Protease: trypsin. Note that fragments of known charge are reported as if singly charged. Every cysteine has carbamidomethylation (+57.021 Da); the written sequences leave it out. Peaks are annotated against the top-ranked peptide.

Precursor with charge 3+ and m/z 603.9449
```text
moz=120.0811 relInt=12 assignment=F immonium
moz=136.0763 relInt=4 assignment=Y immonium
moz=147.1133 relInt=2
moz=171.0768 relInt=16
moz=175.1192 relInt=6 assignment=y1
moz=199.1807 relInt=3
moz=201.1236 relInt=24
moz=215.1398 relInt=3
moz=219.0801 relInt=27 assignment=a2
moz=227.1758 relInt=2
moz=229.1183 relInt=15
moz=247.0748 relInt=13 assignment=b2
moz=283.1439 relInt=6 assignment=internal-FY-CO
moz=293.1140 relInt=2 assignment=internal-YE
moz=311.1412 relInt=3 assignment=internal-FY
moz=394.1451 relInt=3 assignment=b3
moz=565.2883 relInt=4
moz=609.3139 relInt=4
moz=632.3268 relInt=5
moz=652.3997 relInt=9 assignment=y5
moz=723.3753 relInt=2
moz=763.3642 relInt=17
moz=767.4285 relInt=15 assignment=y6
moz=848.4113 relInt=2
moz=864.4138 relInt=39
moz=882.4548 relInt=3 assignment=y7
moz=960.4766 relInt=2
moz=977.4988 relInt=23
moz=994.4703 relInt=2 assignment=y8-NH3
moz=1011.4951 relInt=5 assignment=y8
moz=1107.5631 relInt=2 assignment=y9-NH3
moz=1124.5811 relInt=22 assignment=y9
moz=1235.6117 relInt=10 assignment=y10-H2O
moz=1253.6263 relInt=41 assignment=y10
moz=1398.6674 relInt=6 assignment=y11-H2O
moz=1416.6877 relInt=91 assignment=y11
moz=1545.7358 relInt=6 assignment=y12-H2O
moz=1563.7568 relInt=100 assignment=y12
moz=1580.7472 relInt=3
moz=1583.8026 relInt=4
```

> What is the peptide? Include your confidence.
  DMFYELEDDRAHLR (0.99)

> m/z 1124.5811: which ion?
The peak at m/z 1124.5811 is the ion y9, which here means the last 9 residues (LEDDRAHLR), charge 1+.

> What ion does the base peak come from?
Identity of m/z 1563.7568: y12 - the last 12 residues (FYELEDDRAHLR), charge 1+.

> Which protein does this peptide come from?
Coiled-coil domain-containing protein AGAP005037 isoform X1 (LOC118263888, A0A9R0EGA0, Spodoptera frugiperda), residues 799 to 812 (shared; other genes: 1).

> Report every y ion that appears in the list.
y1, y5, y6, y7, y8, y9, y10, y11 and y12.